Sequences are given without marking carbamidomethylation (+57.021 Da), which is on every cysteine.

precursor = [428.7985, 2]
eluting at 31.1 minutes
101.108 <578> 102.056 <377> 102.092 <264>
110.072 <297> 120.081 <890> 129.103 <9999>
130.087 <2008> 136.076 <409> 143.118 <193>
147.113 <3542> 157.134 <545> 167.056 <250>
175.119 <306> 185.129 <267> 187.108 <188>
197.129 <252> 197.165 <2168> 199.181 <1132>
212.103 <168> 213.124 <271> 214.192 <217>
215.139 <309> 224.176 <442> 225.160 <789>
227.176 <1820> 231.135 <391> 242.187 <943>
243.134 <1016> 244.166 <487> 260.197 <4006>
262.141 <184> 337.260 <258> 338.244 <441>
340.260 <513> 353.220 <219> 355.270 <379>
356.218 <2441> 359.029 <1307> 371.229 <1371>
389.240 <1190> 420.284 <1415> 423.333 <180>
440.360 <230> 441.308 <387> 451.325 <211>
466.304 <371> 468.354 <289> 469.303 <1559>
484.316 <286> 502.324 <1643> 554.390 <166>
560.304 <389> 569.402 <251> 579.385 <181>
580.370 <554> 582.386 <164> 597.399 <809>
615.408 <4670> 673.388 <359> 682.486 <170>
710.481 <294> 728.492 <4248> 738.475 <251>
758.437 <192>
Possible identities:
  KLLIELK [98%]
PTMs: none | Chemical formula: C41H77N9O10 | Share of listed intensity explained: 81% | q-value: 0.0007 | Observed mass: 855.582 Da
Annotated peaks:
ion	m/z
a1	101.108
immonium E	102.056
y1-H2O	129.103
y1-NH3	130.087
y1	147.113
LL-CO internal	199.181
a2	214.192
IE-CO internal	215.139
b2-H2O	224.176
b2-NH3	225.160
LL internal	227.176
b2	242.187
IE internal	243.134
y2	260.197
b3-H2O	337.260
b3-NH3	338.244
LLI internal	340.260
b3	355.270
LIE internal	356.218
y3-H2O	371.229
y3	389.240
p-NH3^2	420.284
a4	440.360
b4-NH3	451.325
b4	468.354
LLIE internal	469.303
y4-H2O	484.316
y4	502.324
a5	569.402
b5-H2O	579.385
b5-NH3	580.370
b5	597.399
y5	615.408
a6	682.486
b6	710.481
y6	728.492

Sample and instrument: The specimen is from Actinia fragacea. Sample details: extract: SDT buffer protein extract, trypsin digest. Digestion enzyme: trypsin. Measured on Q Exactive HF (HCD).